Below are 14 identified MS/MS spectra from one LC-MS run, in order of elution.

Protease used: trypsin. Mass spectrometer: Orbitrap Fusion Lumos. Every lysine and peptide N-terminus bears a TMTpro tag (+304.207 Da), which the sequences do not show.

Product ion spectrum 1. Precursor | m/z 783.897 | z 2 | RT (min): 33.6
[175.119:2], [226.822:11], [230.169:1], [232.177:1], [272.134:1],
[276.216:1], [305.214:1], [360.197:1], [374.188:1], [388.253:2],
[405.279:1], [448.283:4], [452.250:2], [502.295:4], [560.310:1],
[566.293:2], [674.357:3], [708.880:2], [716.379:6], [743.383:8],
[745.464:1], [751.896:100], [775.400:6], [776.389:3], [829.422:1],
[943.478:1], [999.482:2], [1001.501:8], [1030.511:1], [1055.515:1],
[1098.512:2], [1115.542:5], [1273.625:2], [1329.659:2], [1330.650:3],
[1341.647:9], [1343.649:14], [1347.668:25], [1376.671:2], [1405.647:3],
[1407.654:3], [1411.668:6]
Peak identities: 751.896 -> p-CH4SO 2+; 1001.501 -> y9; 775.400 -> y7; 1115.542 -> y10; 502.295 -> b2-CH4SO; 674.357 -> y6; 566.293 -> b2; 175.119 -> y1; 452.250 -> b1; 1098.512 -> y10-NH3; 360.197 -> y3; 272.134 -> y2-NH3; 560.310 -> y5; 943.478 -> b6-CH4SO; 305.214 -> tag ion; 1030.511 -> b7-CH4SO
Peptide call: M(+15.99)NPETNSIANR
ID confidence: fairly confident, 90%
Other contenders: n/a
Bonds covered: 7 of 10
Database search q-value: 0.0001
Measured neutral mass: 1565.779 Da
Order taken from the database: P3-E4, S7-I8, A9-N10

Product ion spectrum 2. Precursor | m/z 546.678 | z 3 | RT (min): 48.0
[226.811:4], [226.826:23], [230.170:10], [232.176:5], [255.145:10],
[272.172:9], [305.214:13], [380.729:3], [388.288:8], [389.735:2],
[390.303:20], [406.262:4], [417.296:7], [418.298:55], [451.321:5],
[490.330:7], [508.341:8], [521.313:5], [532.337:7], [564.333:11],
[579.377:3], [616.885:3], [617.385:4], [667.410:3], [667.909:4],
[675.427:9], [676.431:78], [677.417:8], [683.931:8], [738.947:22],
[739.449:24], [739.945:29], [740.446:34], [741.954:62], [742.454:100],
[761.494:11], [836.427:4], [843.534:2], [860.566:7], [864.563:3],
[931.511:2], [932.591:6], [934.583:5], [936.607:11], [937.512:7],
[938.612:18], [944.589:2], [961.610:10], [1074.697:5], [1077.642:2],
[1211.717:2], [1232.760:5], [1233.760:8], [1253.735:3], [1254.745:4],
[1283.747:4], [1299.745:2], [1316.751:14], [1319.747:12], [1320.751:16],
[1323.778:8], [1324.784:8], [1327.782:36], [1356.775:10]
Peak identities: 305.214 -> tag ion; 761.494 -> y4; 564.333 -> b3; 961.610 -> y6; 255.145 -> y2-NH3; 272.172 -> y2; 683.931 -> b8 2+; 677.417 -> b4; 860.566 -> y5; 1232.760 -> y9; 1074.697 -> y7; 617.385 -> y9 2+ isotope; 406.262 -> b1; 616.885 -> y9 2+; 843.534 -> y5-NH3; 944.589 -> y6-NH3
Peptide call: TGTLTVGKPR
ID confidence: fairly confident, 90%
Other contenders: n/a
Bonds covered: 6 of 9
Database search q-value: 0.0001
Measured neutral mass: 1637.012 Da
Order taken from the database: G2-T3, G7-K8, P9-R10

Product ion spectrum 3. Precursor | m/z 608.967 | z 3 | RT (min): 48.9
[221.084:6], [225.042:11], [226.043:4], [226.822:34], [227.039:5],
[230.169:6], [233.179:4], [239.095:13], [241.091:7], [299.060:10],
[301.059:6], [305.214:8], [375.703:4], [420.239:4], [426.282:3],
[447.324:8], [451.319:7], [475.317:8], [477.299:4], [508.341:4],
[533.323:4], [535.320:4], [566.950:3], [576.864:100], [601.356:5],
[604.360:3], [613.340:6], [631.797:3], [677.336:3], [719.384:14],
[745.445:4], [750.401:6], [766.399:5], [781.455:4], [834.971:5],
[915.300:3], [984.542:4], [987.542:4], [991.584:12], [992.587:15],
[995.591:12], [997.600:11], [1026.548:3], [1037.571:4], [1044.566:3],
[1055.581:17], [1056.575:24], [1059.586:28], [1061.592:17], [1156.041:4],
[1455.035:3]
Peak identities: 719.384 -> b4; 305.214 -> tag ion; 750.401 -> y6-CH4SO; 613.340 -> y5-CH4SO; 533.323 -> b2; 420.239 -> b1; 631.797 -> b8 2+; 604.360 -> b3; 677.336 -> y5
Peptide call: DIADYEHNQLM(+15.99)R
ID confidence: fairly confident, 90%
Other contenders: n/a
Bonds covered: 6 of 11
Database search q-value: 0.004
Measured neutral mass: 1823.879 Da
Order taken from the database: Y5-H7, Q9-R12

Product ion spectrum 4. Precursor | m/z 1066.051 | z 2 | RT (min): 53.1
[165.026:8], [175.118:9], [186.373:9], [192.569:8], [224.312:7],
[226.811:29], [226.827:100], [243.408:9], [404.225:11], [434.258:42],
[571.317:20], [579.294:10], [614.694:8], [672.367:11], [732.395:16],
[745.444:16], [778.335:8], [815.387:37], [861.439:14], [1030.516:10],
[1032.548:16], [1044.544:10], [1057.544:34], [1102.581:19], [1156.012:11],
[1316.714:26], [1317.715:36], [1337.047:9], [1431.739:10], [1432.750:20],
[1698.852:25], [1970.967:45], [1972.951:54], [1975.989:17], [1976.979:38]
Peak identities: 434.258 -> b1; 815.387 -> b4; 1317.715 -> y13 isotope; 1057.544 -> p-NH3 2+; 1316.714 -> y13; 571.317 -> b2; 1102.581 -> y11; 732.395 -> y7; 861.439 -> y8; 404.225 -> y3; 672.367 -> a3; 579.294 -> b8 2+; 1431.739 -> y14; 175.118 -> y1
Peptide call: EHEDTLAGIEATGVTQR
ID confidence: confident, 99%
Other contenders: n/a
Bonds covered: 10 of 16
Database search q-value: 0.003
Measured neutral mass: 2130.087 Da
Order taken from the database: T5-L6, A7-G8, A11-V14, T15-Q16

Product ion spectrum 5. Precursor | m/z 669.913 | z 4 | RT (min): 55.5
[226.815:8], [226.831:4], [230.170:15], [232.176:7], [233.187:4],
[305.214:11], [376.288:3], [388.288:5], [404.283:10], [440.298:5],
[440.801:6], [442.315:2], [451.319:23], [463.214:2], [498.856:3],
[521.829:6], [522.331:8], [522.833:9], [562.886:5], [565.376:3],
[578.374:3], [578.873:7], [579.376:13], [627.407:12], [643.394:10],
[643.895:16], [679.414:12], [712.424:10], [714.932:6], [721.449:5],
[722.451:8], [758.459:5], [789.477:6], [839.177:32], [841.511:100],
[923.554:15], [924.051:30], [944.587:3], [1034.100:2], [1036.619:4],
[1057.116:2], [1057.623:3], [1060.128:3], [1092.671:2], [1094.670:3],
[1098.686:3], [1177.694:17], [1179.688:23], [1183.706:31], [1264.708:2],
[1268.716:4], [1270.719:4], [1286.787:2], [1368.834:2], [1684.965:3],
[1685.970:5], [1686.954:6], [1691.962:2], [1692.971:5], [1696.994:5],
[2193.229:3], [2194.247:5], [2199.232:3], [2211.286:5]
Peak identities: 451.319 -> y1; 627.407 -> y5 2+; 305.214 -> tag ion; 404.283 -> b1; 712.424 -> b8 2+; 789.477 -> b5; 562.886 -> y4 2+; 758.459 -> y12 3+; 376.288 -> a1; 498.856 -> y3 2+; 944.587 -> y8 2+; 442.315 -> y2 2+; 1368.834 -> y6
Peptide call: VNSALSKDEQIKK
ID confidence: fairly confident, 90%
Other contenders: n/a
Bonds covered: 8 of 12
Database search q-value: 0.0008
Measured neutral mass: 2675.623 Da
Order taken from the database: N2-L5, S6-K7

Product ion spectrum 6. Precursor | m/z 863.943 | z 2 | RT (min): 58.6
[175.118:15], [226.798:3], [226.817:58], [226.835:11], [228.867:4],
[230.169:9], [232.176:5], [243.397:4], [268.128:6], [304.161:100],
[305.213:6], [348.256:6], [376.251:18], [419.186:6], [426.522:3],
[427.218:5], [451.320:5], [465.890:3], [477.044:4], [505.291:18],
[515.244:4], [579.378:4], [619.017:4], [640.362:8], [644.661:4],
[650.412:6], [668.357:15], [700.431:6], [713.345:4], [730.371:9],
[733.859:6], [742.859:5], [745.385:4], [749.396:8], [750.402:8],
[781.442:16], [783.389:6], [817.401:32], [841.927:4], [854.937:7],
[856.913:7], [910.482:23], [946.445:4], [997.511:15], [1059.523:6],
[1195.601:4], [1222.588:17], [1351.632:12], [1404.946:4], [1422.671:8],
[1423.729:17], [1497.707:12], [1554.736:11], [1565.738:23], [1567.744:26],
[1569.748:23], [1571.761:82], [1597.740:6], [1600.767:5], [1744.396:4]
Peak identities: 304.161 -> y2; 817.401 -> y7; 910.482 -> b5; 376.251 -> b1; 505.291 -> b2; 1222.588 -> y10; 1423.729 -> b10; 781.442 -> b4; 175.118 -> y1; 668.357 -> b3; 997.511 -> b6; 1351.632 -> y11; 730.371 -> y6; 640.362 -> a3; 854.937 -> p-H2O 2+; 1059.523 -> y9; 419.186 -> y3; 305.213 -> tag ion; 348.256 -> a1; 427.218 -> LESP internal; 713.345 -> y6-NH3; 946.445 -> y8; 1195.601 -> b8; 515.244 -> y4-NH3
Peptide call: AEYLESPTIDER
ID confidence: confident, 99%
Other contenders: n/a
Bonds covered: 10 of 11
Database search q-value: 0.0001
Measured neutral mass: 1725.871 Da
Order taken from the database: P7-T8

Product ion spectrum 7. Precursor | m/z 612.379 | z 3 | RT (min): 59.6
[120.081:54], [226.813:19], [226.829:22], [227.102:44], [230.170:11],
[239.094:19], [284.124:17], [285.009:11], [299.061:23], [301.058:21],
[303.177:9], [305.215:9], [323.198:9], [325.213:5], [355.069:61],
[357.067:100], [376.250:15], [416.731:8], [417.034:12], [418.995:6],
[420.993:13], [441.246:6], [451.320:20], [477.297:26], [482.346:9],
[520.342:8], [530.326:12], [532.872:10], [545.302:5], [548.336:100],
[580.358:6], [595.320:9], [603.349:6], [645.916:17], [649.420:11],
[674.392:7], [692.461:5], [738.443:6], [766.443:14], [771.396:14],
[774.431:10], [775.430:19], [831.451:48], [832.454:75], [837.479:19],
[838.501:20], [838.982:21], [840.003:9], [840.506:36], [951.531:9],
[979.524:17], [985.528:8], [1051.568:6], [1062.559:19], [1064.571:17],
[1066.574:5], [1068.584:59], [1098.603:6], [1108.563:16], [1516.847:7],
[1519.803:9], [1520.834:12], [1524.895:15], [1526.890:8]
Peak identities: 645.916 -> b6 2+; 771.396 -> y6; 532.872 -> b4 2+; 305.215 -> tag ion; 482.346 -> b3 2+; 303.177 -> y2; 985.528 -> y8; 1098.603 -> y9; 545.302 -> y4
Peptide call: KILTPELEQR
ID confidence: fairly confident, 90%
Other contenders: n/a
Bonds covered: 6 of 9
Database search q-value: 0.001
Measured neutral mass: 1834.115 Da
Order taken from the database: P5-E6, L7-E8, Q9-R10

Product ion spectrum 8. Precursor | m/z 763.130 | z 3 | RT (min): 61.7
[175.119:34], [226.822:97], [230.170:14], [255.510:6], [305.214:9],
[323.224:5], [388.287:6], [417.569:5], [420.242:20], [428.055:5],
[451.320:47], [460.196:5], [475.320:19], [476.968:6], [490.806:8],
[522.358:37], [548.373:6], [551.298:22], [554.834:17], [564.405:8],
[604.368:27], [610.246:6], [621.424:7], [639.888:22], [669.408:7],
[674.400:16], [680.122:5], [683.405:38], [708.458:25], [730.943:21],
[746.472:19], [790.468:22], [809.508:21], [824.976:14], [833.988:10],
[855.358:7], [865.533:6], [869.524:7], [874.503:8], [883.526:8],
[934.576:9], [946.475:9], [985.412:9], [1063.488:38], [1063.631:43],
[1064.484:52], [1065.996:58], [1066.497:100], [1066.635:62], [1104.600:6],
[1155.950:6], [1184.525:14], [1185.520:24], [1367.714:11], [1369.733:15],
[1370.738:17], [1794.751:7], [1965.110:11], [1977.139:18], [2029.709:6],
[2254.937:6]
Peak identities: 451.320 -> y1; 1063.631 -> y8-NH3; 683.405 -> b8 2+; 522.358 -> y2; 604.368 -> b6 2+; 708.458 -> y4; 639.888 -> b7 2+; 790.468 -> b10 2+; 730.943 -> b9-H2O 2+; 809.508 -> y5; 420.242 -> b1; 554.834 -> b5 2+; 674.400 -> b8-H2O 2+; 824.976 -> b11-H2O 2+; 833.988 -> b11 2+; 305.214 -> tag ion; 934.576 -> y13 2+; 490.806 -> b3 2+; 883.526 -> b12 2+; 621.424 -> y3
Peptide call: DQKGAVASLTSVAK
ID confidence: confident, 99%
Other contenders: n/a
Bonds covered: 11 of 13
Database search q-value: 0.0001
Measured neutral mass: 2286.368 Da
Order taken from the database: Q2-K3, G4-A5

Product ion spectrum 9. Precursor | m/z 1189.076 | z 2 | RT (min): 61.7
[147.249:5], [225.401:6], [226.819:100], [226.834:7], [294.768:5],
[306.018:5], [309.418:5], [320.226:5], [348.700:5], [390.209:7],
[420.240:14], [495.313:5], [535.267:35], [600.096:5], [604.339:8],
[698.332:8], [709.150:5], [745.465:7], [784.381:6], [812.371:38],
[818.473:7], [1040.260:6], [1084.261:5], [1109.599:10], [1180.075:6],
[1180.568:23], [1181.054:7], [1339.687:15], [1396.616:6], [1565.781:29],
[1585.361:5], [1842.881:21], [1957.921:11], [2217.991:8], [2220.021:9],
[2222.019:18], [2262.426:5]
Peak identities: 812.371 -> b4; 535.267 -> b2; 1565.781 -> y13; 1180.568 -> p-NH3 2+; 1842.881 -> y15; 1339.687 -> y11; 420.240 -> b1; 1957.921 -> y16; 1109.599 -> y9; 604.339 -> y5; 698.332 -> b3; 818.473 -> y7; 390.209 -> y3; 1396.616 -> b9; 784.381 -> a4; 1180.075 -> p-H2O 2+
Peptide call: DDYNPETEQYTLTISQR
ID confidence: confident, 99%
Other contenders: n/a
Bonds covered: 10 of 16
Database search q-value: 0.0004
Measured neutral mass: 2376.137 Da
Order taken from the database: P5-E6, T7-E8, T11-L12, T13-I14, S15-R17

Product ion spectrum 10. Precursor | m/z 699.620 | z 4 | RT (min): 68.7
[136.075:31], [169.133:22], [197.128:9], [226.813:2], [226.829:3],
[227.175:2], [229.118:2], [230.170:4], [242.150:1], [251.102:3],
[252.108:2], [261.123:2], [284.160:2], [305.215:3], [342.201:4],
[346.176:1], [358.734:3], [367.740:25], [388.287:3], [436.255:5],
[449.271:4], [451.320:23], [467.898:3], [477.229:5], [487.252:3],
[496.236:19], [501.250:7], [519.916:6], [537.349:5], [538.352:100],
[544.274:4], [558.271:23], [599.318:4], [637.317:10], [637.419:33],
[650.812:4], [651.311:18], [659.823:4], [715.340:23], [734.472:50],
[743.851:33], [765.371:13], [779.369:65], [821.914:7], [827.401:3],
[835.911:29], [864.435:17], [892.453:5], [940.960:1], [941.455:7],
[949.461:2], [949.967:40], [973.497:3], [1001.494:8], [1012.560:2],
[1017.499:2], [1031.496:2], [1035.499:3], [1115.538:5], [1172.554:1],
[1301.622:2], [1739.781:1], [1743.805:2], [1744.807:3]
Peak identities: 538.352 -> y2; 779.369 -> b10 2+; 734.472 -> y4; 949.967 -> b13 2+; 637.419 -> y3; 743.851 -> b9 2+; 136.075 -> imm. Y; 835.911 -> b11 2+; 367.740 -> y4 2+; 715.340 -> b8 2+; 558.271 -> b6 2+; 451.320 -> y1; 169.133 -> PV-CO internal; 496.236 -> b9 3+; 651.311 -> b7 2+; 864.435 -> b4; 197.128 -> PV internal; 1001.494 -> b5; 941.455 -> b13-NH3 2+; 501.250 -> b5 2+; 519.916 -> b10 3+; 1115.538 -> b6; 436.255 -> b1; 892.453 -> b12 2+; 477.229 -> b8 3+; 449.271 -> y5 2+; 599.318 -> b2; 342.201 -> LLD internal; 358.734 -> y4-H2O 2+; 305.215 -> tag ion; 827.401 -> b11-NH3 2+; 973.497 -> a5; 284.160 -> PVS internal; 1012.560 -> y6; 252.108 -> HN internal; 1301.622 -> b7; 229.118 -> LD internal; 261.123 -> YP internal; 227.175 -> LL internal; 1031.496 -> b14 2+; 940.960 -> b13-H2O 2+; 242.150 -> GAL internal
Peptide call: MYQHHNWQGALLDYPVSK
ID confidence: confident, 99%
Other contenders: n/a
Bonds covered: 16 of 17
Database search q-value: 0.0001
Measured neutral mass: 2794.451 Da
Order taken from the database: Q3-H4

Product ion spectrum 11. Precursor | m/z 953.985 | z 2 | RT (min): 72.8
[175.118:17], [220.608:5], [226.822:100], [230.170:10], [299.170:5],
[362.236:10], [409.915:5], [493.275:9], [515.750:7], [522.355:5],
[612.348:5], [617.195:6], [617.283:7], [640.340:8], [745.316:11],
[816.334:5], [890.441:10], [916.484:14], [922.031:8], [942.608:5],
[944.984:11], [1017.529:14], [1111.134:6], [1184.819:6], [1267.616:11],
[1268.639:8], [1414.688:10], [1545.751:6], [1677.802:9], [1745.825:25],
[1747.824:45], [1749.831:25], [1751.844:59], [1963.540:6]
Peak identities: 175.118 -> y1; 916.484 -> y9; 1017.529 -> y10; 944.984 -> p-H2O 2+; 1267.616 -> y12; 1414.688 -> y13; 890.441 -> b5; 362.236 -> b1; 493.275 -> b2; 640.340 -> b3; 1545.751 -> y14; 299.170 -> AQV internal; 612.348 -> a3
Peptide call: GMFSYTGLSAAQVDR
ID confidence: fairly confident, 90%
Other contenders: n/a
Bonds covered: 6 of 14
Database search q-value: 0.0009
Measured neutral mass: 1905.955 Da
Order taken from the database: S4-Y5, G7-D14

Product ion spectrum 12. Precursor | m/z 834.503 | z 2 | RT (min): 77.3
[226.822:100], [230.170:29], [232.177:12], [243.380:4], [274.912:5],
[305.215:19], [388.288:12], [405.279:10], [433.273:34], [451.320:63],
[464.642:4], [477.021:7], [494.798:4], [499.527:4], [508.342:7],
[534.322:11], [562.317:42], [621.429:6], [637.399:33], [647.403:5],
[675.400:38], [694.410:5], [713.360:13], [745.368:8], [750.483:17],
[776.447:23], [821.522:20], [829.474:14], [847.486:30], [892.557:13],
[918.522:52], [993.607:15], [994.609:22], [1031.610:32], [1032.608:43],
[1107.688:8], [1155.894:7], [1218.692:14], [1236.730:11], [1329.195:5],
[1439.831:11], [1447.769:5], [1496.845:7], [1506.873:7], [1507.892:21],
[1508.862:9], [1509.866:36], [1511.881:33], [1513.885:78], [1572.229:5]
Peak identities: 451.320 -> y1; 918.522 -> b6; 562.317 -> b2; 675.400 -> b3; 433.273 -> b1; 637.399 -> y2; 1031.610 -> b7; 847.486 -> b5; 776.447 -> b4; 821.522 -> y4; 305.215 -> tag ion; 750.483 -> y3; 993.607 -> y6; 829.474 -> b5-H2O; 892.557 -> y5; 534.322 -> a2; 405.279 -> a1; 647.403 -> a3
Peptide call: QEITAALWK
ID confidence: confident, 99%
Other contenders: n/a
Bonds covered: 8 of 8
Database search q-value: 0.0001
Measured neutral mass: 1666.991 Da
Order taken from the database: none

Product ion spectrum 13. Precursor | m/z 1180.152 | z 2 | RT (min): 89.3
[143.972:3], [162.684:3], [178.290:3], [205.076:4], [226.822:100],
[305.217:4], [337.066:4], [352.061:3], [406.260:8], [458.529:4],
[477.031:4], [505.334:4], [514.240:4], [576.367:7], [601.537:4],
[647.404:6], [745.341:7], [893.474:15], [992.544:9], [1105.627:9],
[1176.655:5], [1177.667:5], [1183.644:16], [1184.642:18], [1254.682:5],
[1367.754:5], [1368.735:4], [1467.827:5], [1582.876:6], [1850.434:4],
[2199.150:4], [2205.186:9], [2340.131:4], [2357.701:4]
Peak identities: 1184.642 -> y12 isotope; 1183.644 -> y12; 893.474 -> b6; 992.544 -> b7; 1105.627 -> b8; 406.260 -> b1; 576.367 -> b3; 647.404 -> b4; 1177.667 -> b9 isotope; 1367.754 -> y14; 1176.655 -> b9; 1254.682 -> y13; 505.334 -> b2; 305.217 -> tag ion
Peptide call: TVAAMDVLAPGIGEIIGGSQR
ID confidence: fairly confident, 90%
Other contenders: n/a
Bonds covered: 8 of 20
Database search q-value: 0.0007
Measured neutral mass: 2358.289 Da
Order taken from the database: M5-D6, P10-R21

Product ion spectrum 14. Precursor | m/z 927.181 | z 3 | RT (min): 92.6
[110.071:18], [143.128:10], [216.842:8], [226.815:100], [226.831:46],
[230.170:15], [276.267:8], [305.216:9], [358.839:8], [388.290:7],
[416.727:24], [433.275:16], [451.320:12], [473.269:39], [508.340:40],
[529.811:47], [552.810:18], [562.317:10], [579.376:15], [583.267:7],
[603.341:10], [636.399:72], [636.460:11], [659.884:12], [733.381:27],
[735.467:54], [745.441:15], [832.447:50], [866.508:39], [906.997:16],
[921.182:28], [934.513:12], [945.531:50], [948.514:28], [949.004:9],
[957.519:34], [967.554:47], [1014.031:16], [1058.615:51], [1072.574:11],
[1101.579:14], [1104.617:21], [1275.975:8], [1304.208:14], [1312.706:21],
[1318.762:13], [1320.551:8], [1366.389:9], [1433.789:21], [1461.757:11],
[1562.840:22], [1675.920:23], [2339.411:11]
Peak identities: 636.399 -> y4; 735.467 -> y5; 1058.615 -> b7; 832.447 -> b5; 945.531 -> b6; 967.554 -> y7; 508.340 -> y2; 866.508 -> y6; 957.519 -> b14 2+; 948.514 -> b14-H2O 2+; 921.182 -> p-H2O 3+; 733.381 -> b4; 1675.920 -> b12; 1562.840 -> b11; 1433.789 -> b10; 1104.617 -> y8; 552.810 -> y8 2+; 110.071 -> imm. H; 906.997 -> b13 2+; 1014.031 -> b15-H2O 2+; 433.275 -> b1; 579.376 -> y3; 1318.762 -> b9; 451.320 -> y1; 1461.757 -> y11; 1072.574 -> b16 2+; 562.317 -> b2; 305.216 -> tag ion; 949.004 -> b14-NH3 2+
Peptide call: QEGNVILFIDELHTMVGAGK
ID confidence: confident, 99%
Other contenders: n/a
Bonds covered: 17 of 19
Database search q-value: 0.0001
Measured neutral mass: 2778.521 Da
Order taken from the database: G3-N4, F8-I9